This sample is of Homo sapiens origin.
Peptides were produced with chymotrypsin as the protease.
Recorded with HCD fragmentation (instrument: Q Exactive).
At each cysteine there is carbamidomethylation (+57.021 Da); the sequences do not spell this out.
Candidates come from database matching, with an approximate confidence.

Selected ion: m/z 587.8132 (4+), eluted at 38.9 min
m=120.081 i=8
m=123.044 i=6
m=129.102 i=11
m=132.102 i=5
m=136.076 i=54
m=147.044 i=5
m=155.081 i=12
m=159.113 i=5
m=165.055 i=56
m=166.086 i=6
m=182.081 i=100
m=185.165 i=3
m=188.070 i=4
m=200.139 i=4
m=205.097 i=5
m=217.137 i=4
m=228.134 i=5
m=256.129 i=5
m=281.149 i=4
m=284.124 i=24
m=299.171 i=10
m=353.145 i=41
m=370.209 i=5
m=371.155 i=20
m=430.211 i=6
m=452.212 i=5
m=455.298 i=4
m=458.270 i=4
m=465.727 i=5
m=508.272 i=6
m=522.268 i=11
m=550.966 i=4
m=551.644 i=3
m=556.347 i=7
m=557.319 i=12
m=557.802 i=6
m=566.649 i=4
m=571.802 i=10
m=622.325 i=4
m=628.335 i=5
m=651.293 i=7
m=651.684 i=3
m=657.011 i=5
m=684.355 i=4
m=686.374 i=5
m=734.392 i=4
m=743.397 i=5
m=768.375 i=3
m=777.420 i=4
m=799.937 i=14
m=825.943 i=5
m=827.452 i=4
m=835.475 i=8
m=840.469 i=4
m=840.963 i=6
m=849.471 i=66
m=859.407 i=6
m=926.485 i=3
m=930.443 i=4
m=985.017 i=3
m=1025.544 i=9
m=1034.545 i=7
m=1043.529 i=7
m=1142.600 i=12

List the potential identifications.
ICRGKEDALVTKNLVPGESVY
Estimated probability: 0.99
Runners-up: none

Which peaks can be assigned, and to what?
182.081 y1, 281.149 y2, 651.293 y6, 859.407 b7, 430.211 b7++, 930.443 b8, 465.727 b8++, 1043.529 b9, 522.268 b9++, 1142.600 b10, 571.802 b10++, 622.325 b11++, 686.374 b12++, 743.397 b13++, 799.937 b14++, 849.471 b15++, 566.649 b15+++, 1034.545 b19++, 299.171 b5-H2O++, 734.392 b13-H2O++, 840.469 b15-H2O++, 840.963 b15-NH3++, 1025.544 b19-H2O++, 155.081 internal-PG, 200.139 internal-NL-CO, 228.134 internal-NL, 284.124 internal-PGE, 371.155 internal-PGES, 455.298 internal-KNLV, 136.076 immonium Y

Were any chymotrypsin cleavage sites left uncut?
The enzyme failed to cut after L9 and L14, giving a count of 2.

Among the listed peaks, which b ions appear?
b7, b8, b9, b10, b11, b12, b13, b14, b15 and b19.

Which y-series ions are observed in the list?
y1, y2 and y6.

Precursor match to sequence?
Since the calculated m/z is 587.8124, the error works out to +1.3 ppm.